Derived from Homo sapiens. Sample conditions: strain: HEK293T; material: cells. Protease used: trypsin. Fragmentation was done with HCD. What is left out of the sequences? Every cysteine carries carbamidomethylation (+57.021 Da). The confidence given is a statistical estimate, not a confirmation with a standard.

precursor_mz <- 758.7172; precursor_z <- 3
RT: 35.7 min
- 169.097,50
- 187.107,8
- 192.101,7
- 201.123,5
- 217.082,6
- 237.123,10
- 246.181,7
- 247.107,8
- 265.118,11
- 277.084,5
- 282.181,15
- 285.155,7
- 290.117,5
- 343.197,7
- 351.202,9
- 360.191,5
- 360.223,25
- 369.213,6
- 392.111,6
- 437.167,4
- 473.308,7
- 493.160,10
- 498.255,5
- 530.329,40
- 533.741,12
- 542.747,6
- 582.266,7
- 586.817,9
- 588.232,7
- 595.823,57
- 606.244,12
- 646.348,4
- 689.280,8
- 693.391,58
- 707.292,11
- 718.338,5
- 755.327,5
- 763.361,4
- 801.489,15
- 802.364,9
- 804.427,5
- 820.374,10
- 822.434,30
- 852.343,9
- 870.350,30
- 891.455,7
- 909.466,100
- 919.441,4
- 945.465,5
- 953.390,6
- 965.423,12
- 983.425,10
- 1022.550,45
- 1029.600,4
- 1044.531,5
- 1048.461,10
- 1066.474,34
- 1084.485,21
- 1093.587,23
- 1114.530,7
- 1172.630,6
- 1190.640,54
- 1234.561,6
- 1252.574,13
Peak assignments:
| m/z | ion |
|---|---|
| 246.181 | y2 +VK |
| 360.223 | y3 +N |
| 473.308 | y4 +I |
| 530.329 | y5 +G |
| 693.391 | y6 +Y |
| 822.434 | y7 +E |
| 909.466 | y8 +S |
| 1022.550 | y9 +L |
| 1093.587 | y10 +A |
| 1190.640 | y11 +P |
| 595.823 | y11^2+ |
| 646.348 | y12^2+ +T |
| 265.118 | b2 +YT |
| 755.327 | b6 |
| 870.350 | b7 +D |
| 1084.485 | b9 +LT |
| 1252.574 | b11 +PA |
| 343.197 | y3-NH3 |
| 804.427 | y7-H2O |
| 891.455 | y8-H2O |
| 1172.630 | y11-H2O |
| 586.817 | y11-H2O^2+ |
| 247.107 | b2-H2O |
| 360.191 | b3-H2O |
| 852.343 | b7-H2O |
| 919.441 | b8-CH4SO |
| 965.423 | b8-H2O |
| 1066.474 | b9-H2O |
| 1234.561 | b11-H2O |
| 237.123 | a2 |
| 169.097 | int(PA) |
| 201.123 | int(LS) |
| 217.082 | int(SE) |
| 277.084 | int(M(+15.99)E) |
| 282.181 | int(PAL) |
| 285.155 | int(GIN) |
| 369.213 | int(PALS) |
| 392.111 | int(M(+15.99)ED) |
| 437.167 | int(SEYG) |
| 493.160 | int(TM(+15.99)ED) |
| 498.255 | int(PALSE) |
Possible identities: {"YTLTM(+15.99)EDLTPALSEYGINVK": "99%"}
Elemental formula: C101H160N22O35S
Theoretical neutral mass: 2273.1137 Da
Precursor mass error: +7.1 ppm
Backbone bonds with an ion: 14 of 19
Species: Homo sapiens
Neutral mass: 2273.130 Da
Stretches of unproven order: Y1-T2, L3-E6, V19-K20